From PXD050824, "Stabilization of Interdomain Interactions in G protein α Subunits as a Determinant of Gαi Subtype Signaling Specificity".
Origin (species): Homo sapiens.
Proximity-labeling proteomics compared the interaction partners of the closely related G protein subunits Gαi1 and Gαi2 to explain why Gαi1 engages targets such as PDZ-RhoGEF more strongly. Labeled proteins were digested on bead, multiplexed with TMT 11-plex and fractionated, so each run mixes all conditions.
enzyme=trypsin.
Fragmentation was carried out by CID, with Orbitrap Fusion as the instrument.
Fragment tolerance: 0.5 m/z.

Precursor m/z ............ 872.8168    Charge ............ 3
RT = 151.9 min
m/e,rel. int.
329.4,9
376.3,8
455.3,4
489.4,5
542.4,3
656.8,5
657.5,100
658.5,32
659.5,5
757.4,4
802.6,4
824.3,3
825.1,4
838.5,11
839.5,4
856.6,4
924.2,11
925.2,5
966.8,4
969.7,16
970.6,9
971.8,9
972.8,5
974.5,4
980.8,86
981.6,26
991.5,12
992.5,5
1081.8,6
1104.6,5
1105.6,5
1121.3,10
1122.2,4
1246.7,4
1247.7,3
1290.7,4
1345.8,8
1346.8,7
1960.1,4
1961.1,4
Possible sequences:
#1 [Acetyl]-SVLISQSVINYVEEENIPALK[TMT6plex] - 99%
Formula: C115[13C]4H195N26[15N]O38
Matched intensity: 77%
Protein: Kinase D-interacting substrate of 220 kDa (KIDINS220, Q9ULH0)
Organism: Homo sapiens
Precursor neutral mass: 2615.429 Da
Order not fixed by the main ion series: S1-I4, S5-Q6, N10-Y11, E15-N16, P18-A19
Marked peaks:
  376.3 y1
  489.4 y2
  657.5 y4
  329.4 y4^2+
  974.5 y15^2+
  1081.8 y17^2+
  455.3 b4
  757.4 b7
  856.6 b8
  969.7 b9
  1246.7 b11
  1345.8 b12
  802.6 b14^2+
  924.2 b16^2+
  1960.1 b17
  980.8 b17^2+
  1121.3 b20^2+
  838.5 b8-H2O
  658.5 y4 isotope
  970.6 b9 isotope
  1247.7 b11 isotope
  1346.8 b12 isotope
  1961.1 b17 isotope